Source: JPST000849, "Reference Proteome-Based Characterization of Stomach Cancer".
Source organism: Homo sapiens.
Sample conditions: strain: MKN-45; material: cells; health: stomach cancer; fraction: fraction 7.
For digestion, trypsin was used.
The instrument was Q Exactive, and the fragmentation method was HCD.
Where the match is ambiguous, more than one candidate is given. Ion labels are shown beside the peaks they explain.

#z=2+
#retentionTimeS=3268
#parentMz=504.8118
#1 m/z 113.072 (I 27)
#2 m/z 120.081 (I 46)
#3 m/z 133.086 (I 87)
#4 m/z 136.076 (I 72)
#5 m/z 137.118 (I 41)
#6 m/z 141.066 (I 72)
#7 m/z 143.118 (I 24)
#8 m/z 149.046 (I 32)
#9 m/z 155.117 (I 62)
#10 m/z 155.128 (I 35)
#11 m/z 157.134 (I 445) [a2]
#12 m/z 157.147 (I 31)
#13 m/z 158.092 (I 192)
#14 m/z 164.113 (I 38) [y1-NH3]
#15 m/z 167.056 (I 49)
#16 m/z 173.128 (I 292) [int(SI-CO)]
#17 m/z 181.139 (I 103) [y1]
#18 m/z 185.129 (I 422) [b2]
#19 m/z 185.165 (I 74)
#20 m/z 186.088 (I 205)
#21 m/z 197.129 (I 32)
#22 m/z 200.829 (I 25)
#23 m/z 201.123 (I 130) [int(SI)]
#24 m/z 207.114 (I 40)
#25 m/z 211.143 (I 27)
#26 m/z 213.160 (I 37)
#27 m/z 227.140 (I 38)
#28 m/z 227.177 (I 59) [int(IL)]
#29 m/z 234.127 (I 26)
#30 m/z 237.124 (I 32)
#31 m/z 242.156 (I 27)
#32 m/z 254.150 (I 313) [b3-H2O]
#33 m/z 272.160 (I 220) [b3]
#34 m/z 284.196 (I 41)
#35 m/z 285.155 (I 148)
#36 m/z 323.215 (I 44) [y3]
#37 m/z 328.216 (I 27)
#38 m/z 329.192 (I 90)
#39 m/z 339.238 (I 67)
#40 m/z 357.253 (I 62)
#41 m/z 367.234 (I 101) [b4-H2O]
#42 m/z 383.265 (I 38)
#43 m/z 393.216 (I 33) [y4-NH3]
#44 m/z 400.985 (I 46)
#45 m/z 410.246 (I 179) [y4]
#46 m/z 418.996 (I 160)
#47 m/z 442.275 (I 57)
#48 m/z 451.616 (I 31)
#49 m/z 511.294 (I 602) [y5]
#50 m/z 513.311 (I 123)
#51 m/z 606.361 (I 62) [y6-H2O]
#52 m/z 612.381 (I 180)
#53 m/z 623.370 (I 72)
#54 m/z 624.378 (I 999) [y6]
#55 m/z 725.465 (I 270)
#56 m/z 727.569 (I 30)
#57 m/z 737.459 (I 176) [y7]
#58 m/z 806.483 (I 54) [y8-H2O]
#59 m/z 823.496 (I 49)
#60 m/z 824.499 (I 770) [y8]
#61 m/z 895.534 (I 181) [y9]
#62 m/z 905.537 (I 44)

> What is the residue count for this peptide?
Length: 10 residues.

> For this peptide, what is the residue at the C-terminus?
Residue: arginine (R).

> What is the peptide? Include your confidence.
LASILTSAAR[Label:13C(6)]
Certainty: high, 99%
Other candidates: none in contention

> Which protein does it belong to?
Bifunctional coenzyme A synthase (COASY, Q13057), residues 22 to 31.

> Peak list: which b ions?
b2 and b3.

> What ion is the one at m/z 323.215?
m/z 323.215 is y3: the last 3 residues (AAR), charge 1+.